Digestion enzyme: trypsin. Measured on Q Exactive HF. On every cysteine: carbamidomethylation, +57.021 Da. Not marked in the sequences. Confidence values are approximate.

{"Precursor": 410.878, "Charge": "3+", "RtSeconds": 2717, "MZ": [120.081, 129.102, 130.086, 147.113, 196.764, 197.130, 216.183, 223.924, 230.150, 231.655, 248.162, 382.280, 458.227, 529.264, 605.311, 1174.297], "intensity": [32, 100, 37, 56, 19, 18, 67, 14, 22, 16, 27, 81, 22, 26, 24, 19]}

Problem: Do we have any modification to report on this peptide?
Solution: No modification to report.

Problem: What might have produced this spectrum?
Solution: KEEAAPVEETK [almost certain, 99%]

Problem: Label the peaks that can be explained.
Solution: 147.113 -> y1, 248.162 -> y2, 458.227 -> b4, 529.264 -> b5, 129.102 -> y1-H2O, 130.086 -> y1-NH3, 230.150 -> a2

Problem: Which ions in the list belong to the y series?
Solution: y1 and y2.

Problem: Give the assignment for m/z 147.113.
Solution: The peak at m/z 147.113 belongs to y1, i.e. the last residue (K), charge 1+.

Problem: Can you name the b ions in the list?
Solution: b4 and b5.